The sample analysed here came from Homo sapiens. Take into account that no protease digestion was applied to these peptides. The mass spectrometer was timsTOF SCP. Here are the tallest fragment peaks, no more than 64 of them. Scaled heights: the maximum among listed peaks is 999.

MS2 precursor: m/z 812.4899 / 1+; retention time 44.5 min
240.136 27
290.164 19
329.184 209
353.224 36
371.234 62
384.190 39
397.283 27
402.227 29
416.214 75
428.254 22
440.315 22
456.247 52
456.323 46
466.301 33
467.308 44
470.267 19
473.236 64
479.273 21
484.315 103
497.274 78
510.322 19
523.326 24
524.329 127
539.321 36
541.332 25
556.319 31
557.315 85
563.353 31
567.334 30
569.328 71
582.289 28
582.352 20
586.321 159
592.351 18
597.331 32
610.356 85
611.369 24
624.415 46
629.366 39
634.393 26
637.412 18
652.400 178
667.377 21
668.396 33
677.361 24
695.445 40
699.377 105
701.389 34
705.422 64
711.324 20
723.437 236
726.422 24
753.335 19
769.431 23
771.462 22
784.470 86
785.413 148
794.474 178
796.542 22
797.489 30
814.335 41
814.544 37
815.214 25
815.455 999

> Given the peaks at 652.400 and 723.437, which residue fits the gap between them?
A gap of 71.037 fits alanine (A), residue mass 71.037.

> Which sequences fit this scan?
LLLGSPAAA
Conf.: 99%
Alternatives: none

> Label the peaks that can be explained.
y4	329.18
y5	416.21
y6	473.24
y7	586.32
b4	397.28
b5	484.32
b7	652.40
b8	723.44
b5-H2O	466.30
b6-H2O	563.35
b7-H2O	634.39
b8-H2O	705.42
a5	456.32
a7	624.42
a8	695.45
prec-H2O	794.47
internal PAA	240.14
internal LLGS	371.23

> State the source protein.
Seizure 6-like protein (SEZ6L, Q9BYH1), residues 20 to 28.

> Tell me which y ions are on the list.
y4, y5, y6 and y7.

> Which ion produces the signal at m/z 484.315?
The ion observed at m/z 484.315 is b5. It represents the first 5 residues (LLLGS), charge 1+.

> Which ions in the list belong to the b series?
b4, b5, b7 and b8.